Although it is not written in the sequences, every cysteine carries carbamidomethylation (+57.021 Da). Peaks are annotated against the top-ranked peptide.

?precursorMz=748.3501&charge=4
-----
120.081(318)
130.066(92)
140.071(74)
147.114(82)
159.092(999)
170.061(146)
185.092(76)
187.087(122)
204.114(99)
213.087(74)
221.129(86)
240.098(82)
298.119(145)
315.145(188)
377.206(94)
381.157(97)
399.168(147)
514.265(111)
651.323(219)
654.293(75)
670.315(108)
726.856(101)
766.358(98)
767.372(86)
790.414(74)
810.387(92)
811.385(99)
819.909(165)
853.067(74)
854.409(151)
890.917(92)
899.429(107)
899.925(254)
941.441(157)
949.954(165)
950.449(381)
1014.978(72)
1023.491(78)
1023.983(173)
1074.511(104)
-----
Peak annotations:
120.081 → imm F
147.114 → y1+
159.092 → imm W
213.087 → b2-H2O+
315.145 → int(WQ)
377.206 → y3+
399.168 → b3-H2O+
514.265 → y4+
651.323 → y5+
890.917 → y15-NH3++
899.429 → y15++
941.441 → y16-NH3++
949.954 → y16++
1014.978 → y17-NH3++
1023.491 → y17++
Top candidate: ETWQQGNTFTCSVLHEGLHNHHTEK
Posterior probability: 90%
Other contenders: n/a
Theoretical neutral mass: 2989.3526 Da
Intensity explained: 49%
Bond coverage: 7 of 24
Measured neutral mass: 2989.371 Da

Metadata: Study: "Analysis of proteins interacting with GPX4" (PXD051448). The analysed material came from Homo sapiens. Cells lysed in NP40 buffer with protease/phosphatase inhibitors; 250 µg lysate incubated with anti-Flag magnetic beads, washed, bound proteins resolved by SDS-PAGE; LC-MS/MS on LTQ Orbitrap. The sample: strain: HEK293T; material: cell lysate; genotype: empty vector; extract: anti-Flag immunoprecipitation. Peptides were generated by digestion with trypsin. Recorded with HCD fragmentation (instrument: LTQ Orbitrap).